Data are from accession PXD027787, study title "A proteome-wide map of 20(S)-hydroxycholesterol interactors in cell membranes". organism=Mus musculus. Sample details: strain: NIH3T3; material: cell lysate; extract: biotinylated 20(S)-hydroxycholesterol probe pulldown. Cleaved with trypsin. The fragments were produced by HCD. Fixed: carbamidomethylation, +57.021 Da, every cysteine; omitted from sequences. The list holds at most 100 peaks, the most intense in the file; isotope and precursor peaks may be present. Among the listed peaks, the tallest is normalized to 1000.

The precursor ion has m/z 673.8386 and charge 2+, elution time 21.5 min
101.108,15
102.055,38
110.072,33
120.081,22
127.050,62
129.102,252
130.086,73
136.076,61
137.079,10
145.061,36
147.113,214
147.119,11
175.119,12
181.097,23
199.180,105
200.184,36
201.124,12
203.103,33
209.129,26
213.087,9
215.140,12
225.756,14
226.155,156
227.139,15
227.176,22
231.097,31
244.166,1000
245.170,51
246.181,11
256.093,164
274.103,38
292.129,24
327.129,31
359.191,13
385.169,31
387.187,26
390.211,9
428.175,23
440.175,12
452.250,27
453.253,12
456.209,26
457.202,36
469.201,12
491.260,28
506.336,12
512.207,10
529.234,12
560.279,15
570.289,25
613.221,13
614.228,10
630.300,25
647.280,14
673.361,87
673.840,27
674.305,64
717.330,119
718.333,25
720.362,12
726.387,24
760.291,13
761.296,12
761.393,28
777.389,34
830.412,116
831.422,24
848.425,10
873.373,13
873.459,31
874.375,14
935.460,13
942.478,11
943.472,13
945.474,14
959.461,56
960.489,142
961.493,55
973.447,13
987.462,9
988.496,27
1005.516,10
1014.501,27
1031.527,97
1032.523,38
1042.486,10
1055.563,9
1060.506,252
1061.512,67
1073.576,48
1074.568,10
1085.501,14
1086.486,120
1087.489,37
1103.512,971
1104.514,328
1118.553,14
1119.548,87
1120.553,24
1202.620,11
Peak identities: 147.113 [y1 +K] | 244.166 [y2 +P] | 359.191 [y3 +D] | 570.289 [y5 +PN] | 726.387 [y6 +R] | 873.459 [y7 +F] | 960.489 [y8 +S] | 1073.576 [y9 +I] | 1202.620 [y10 +E] | 145.061 [b1 +[+43.0058]-T] | 274.103 [b2 +E] | 387.187 [b3 +I] | 777.389 [b6 +SFR] | 1103.512 [b9 +PND] | 129.102 [y1-H2O] | 130.086 [y1-NH3] | 226.155 [y2-H2O] | 227.139 [y2-NH3] | 942.478 [y8-H2O] | 943.472 [y8-NH3] | 1055.563 [y9-H2O] | 256.093 [b2-H2O] | 456.209 [b4-H2O] | 1085.501 [b9-H2O] | 1086.486 [b9-NH3] | 673.840 [p^2] | 201.124 [internal-IS] | 213.087 [internal-DP] | 327.129 [internal-PND] | 101.108 [Imm-K] | 102.055 [Imm-E] | 120.081 [Imm-F] | 245.170 [y2 isotope] | 961.493 [y8 isotope] | 1087.489 [b9-NH3 isotope] | 1104.514 [b9 isotope]
Peptide candidates:
#1 [+43.0058]-TEISFRPNDPK, probable, 90%
Modified residues: carbamylation on the N-terminus | Elemental formula: C58H91N17O20 | Mass error: +0.0 ppm | Matched intensity: 66% | Bond coverage: 9 of 10 | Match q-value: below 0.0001 | From protein: Sodium/potassium-transporting ATPase subunit beta-1 (Atp1b1, P14094) | Location: 86-96 | Precursor neutral mass: 1345.663 Da | Residues whose order the peaks leave open: P7-N8